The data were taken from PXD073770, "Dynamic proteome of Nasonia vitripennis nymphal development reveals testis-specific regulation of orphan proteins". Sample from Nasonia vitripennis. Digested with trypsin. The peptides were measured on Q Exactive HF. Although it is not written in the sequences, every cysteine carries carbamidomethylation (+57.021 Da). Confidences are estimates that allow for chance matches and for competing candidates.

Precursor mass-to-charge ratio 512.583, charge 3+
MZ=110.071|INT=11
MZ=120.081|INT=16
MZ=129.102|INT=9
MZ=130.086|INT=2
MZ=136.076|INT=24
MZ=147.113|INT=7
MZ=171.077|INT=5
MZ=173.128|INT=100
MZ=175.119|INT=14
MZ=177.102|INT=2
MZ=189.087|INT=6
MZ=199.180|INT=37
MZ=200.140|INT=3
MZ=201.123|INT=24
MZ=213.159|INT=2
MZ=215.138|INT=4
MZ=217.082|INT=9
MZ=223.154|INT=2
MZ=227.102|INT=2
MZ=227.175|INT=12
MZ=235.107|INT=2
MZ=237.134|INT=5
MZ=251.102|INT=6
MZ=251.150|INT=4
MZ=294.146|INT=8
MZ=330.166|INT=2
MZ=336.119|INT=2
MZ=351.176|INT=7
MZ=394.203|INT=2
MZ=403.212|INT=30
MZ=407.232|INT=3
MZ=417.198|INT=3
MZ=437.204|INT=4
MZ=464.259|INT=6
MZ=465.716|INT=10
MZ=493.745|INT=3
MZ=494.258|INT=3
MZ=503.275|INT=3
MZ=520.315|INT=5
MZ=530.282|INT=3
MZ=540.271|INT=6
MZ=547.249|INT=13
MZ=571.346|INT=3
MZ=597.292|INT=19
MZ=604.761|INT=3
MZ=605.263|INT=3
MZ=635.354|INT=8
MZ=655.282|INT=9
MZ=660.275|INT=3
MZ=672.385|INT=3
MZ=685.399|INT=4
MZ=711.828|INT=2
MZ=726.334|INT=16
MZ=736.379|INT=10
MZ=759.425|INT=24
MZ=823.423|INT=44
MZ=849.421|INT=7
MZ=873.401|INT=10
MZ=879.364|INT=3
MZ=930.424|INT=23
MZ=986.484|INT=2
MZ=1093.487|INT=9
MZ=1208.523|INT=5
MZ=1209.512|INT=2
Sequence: ILTDYGFEGHPMR
Confidence in the match: 99%
Modifications: none; Elemental formula: C69H102N18O20S; Calculated mass: 1534.7238 Da; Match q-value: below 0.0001; Order not fixed by the main ion series: P11-M12
Marked peaks: 110.07 immonium H, 120.08 immonium F, 136.08 immonium Y, 175.12 y1, 189.09 int(TD-CO), 199.18 a2, 215.14 int(LT), 217.08 int(TD), 227.18 b2, 330.17 int(LTD), 336.12 int(DYG), 403.21 y3, 437.20 y7^2+, 465.72 y8^2+, 540.27 y4, 547.25 y9^2+, 597.29 y5, 604.76 y10^2+, 605.26 y10^2+ iso1, 655.28 y11^2+, 711.83 y12^2+, 726.33 y6, 873.40 y7, 930.42 y8, 1093.49 y9, 1208.52 y10